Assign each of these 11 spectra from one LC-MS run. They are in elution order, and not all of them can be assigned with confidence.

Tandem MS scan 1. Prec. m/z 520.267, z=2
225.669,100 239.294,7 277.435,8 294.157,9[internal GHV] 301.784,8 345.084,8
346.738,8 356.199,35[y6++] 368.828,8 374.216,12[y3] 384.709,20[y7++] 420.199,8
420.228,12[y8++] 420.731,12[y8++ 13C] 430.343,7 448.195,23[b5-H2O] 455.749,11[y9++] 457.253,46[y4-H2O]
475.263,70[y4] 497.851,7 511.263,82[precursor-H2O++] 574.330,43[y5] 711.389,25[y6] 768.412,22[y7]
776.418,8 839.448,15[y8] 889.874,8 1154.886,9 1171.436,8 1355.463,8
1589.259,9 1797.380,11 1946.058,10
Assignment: EAAGHVTQAR (confident, 99%)

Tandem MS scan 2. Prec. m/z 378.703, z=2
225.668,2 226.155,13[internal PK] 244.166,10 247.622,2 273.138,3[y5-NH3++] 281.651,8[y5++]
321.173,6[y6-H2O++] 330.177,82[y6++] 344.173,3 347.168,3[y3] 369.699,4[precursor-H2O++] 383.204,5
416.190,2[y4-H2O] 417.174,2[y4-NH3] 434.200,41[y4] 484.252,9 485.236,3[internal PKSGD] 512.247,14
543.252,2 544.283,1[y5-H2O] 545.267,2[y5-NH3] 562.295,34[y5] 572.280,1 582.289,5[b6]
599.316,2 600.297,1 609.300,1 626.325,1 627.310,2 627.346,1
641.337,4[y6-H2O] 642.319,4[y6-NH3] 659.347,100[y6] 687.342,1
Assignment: PPKSGDR (confident, 99%)

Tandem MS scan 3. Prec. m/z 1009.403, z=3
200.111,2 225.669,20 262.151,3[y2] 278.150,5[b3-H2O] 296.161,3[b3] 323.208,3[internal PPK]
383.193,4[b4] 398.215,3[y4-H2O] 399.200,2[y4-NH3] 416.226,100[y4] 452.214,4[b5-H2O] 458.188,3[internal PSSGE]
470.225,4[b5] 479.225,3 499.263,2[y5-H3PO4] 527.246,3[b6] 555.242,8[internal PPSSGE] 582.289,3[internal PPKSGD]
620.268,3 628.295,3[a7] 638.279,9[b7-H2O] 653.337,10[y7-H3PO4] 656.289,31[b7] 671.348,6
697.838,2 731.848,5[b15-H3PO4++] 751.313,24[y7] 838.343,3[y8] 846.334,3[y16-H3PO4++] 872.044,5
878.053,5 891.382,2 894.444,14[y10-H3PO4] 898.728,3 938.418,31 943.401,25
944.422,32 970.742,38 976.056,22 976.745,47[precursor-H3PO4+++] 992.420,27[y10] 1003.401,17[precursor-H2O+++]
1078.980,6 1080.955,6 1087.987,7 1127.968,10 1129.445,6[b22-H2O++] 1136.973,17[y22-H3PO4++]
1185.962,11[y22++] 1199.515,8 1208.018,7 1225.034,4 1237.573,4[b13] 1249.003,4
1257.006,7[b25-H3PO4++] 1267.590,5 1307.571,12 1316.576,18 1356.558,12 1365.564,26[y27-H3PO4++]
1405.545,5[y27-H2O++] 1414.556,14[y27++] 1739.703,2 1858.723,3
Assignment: TPPSSGEPPKSGDRS[Phospho]GYSS[Phospho]PGSPGT[Phospho]PGSR (possible, 60%) / TPPSSGEPPKSGDRSGY[Phospho]SS[Phospho]PGSPGT[Phospho]PGSR (unlikely, 15%) / TPPSSGEPPKSGDRS[Phospho]GYS[Phospho]SPGSPGT[Phospho]PGSR (unlikely, 10%) / TPPSSGEPPKSGDRS[Phospho]GY[Phospho]SSPGSPGT[Phospho]PGSR (unlikely, 5%)

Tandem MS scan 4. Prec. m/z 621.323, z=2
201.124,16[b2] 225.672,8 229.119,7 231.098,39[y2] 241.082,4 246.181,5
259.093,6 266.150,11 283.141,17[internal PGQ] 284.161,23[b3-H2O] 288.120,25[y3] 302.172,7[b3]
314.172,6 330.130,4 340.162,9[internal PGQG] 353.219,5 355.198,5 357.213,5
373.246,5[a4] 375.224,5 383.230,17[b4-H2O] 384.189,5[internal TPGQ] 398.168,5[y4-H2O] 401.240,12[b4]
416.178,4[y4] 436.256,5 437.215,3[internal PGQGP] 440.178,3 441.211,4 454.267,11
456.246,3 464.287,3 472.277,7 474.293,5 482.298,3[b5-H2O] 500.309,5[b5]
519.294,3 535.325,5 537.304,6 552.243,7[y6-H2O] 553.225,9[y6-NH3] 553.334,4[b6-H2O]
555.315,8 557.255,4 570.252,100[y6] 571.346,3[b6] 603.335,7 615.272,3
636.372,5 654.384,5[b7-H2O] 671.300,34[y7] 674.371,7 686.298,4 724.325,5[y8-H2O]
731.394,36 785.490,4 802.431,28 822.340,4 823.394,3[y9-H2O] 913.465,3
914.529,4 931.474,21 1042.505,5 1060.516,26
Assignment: VTTVVATPGQGPD (confident, 99%)

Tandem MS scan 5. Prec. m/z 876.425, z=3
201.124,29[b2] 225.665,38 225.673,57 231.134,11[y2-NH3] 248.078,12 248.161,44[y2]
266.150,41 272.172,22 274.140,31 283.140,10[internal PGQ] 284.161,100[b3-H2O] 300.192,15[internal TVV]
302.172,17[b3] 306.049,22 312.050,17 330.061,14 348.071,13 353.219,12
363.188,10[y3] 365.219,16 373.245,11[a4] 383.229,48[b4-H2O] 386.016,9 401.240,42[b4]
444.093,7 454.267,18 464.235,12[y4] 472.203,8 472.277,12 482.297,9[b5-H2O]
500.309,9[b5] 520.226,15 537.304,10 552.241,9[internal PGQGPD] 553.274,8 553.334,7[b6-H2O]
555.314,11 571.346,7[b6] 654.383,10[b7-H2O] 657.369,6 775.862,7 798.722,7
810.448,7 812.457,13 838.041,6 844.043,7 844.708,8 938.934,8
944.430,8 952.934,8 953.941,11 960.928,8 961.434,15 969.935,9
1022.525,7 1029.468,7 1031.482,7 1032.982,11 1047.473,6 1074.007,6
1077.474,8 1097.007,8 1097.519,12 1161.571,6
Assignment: VTTVVATPGQGPDRPQEVS[Phospho]YTDTK at M+1 (possible, 50%) / VTTVVAT[Phospho]PGQGPDRPQEVSYTDTK at M+1 (unlikely, 30%) / VTTVVATPGQGPDRPQEVSY[Phospho]TDTK at M+1 (unlikely, 5%)

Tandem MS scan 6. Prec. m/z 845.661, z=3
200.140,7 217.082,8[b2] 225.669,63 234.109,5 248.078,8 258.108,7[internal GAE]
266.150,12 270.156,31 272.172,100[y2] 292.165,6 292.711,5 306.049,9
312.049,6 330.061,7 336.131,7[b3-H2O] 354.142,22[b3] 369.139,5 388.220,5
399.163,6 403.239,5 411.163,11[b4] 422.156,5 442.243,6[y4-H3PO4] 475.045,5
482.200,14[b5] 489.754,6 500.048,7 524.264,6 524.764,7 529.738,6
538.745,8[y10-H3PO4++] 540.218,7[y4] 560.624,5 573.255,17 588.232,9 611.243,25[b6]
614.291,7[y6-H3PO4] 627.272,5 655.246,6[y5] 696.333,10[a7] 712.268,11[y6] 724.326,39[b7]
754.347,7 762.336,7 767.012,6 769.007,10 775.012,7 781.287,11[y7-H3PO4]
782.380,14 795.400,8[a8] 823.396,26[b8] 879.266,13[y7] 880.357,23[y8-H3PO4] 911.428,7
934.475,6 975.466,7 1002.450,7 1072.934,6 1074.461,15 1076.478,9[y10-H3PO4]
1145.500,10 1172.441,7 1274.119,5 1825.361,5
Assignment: TDHGAEIVY[Phospho]KS[Phospho]PVVS[Phospho]GDTS[Phospho]PR (probable, 90%)

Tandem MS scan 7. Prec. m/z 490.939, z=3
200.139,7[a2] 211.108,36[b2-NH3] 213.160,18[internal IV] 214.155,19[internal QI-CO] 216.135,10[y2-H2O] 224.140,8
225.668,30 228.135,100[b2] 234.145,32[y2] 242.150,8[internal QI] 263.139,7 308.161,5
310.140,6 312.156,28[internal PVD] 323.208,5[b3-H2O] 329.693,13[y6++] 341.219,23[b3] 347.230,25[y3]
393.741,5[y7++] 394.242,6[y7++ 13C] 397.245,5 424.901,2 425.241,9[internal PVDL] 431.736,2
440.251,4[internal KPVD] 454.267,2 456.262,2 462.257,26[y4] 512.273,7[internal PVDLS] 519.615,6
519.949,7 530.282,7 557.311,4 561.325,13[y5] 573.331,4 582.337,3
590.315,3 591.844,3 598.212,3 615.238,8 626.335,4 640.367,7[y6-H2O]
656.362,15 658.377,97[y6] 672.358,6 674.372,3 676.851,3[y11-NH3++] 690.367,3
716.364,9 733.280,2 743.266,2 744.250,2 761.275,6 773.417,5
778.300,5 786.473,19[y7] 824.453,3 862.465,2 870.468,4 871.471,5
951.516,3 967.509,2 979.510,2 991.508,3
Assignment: VQIVY[Phospho]KPVDLSK at M+2 (probable, 90%)

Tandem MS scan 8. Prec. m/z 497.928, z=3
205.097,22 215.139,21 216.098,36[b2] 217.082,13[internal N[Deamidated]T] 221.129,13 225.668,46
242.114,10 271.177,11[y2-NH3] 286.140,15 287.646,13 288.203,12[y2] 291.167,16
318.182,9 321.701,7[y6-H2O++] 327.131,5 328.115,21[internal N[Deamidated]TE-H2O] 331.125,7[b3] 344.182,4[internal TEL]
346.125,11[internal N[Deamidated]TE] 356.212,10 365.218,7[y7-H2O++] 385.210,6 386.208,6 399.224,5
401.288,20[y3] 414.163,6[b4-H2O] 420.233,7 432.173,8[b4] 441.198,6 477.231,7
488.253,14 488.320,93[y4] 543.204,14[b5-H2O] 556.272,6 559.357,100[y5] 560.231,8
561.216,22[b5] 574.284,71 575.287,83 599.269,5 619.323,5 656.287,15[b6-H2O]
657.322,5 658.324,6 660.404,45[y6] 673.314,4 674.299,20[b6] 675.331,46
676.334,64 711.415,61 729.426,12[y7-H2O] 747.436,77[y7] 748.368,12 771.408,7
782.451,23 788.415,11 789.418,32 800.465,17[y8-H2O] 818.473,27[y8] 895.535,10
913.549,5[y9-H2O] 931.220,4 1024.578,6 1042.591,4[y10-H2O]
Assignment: SQN[Deamidated]TELASTASLLR (probable, 85%) / SQ[Deamidated]NTELASTASLLR (unlikely, 10%)

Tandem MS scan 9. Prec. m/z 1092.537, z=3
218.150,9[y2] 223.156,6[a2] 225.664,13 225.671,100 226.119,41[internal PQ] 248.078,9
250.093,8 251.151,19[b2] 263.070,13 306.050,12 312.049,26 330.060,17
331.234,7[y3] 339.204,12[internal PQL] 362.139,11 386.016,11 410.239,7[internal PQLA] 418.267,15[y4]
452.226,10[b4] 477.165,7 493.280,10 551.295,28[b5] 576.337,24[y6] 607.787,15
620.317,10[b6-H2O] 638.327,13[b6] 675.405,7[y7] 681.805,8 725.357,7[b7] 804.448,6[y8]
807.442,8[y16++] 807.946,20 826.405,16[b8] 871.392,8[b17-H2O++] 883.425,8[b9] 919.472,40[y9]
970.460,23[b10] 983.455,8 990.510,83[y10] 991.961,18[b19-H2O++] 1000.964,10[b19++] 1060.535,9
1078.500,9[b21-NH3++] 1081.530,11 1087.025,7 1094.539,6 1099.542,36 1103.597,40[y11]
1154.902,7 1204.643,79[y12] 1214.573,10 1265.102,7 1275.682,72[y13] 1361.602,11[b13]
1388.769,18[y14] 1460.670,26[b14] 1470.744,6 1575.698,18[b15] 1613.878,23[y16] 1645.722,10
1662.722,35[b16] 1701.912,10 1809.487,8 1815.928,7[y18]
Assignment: HLSNVSSTGSIDM[Dioxidation]VDSPQLATLADEVSASLAK (probable, 85%)

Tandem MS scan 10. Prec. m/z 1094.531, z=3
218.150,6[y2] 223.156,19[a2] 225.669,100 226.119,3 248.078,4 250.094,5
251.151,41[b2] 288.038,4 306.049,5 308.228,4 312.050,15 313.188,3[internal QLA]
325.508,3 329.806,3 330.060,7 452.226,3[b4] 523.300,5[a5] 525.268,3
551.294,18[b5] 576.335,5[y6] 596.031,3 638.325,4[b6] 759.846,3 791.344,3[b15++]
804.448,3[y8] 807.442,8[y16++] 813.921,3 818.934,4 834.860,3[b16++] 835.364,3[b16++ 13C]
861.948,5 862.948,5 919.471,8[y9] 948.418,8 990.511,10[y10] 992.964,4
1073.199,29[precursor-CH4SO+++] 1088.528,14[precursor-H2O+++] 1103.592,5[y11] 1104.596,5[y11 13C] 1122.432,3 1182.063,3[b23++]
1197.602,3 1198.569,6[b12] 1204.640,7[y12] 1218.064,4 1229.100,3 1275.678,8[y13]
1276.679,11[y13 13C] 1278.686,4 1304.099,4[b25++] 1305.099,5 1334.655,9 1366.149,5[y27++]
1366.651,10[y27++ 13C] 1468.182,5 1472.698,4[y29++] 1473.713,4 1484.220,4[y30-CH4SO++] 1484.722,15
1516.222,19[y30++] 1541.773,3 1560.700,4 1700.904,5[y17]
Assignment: HLSNVSSTGSIDM[Oxidation]VDSPQLATLADEVSASLAK and a sodium ion in place of a proton (+21.982 Da), position not fixed by the fragments (probable, 90%)

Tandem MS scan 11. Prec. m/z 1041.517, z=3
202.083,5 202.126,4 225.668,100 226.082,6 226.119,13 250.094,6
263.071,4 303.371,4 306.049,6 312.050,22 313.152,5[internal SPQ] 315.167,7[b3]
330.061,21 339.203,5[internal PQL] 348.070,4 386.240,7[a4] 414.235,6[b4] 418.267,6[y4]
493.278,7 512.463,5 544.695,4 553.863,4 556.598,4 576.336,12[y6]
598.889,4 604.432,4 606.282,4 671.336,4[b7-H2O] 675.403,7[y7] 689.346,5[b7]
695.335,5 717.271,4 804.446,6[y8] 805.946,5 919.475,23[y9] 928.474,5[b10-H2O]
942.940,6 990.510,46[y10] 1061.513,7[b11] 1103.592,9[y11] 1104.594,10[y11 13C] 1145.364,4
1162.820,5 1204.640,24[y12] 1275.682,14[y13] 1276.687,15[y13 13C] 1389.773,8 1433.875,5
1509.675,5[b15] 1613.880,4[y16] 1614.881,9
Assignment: LSNVSSTGSIDM[Oxidation]VDSPQLATLADEVSASLAK (probable, 90%)

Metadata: This one is from Homo sapiens. Conditions of this sample: material: recombinant tau protein; treatment: GSK3β in vitro phosphorylation; tau isoform: 0N3R. The peptides come from proteins digested with trypsin. MS/MS on Orbitrap Exploris 480, fragmentation by HCD.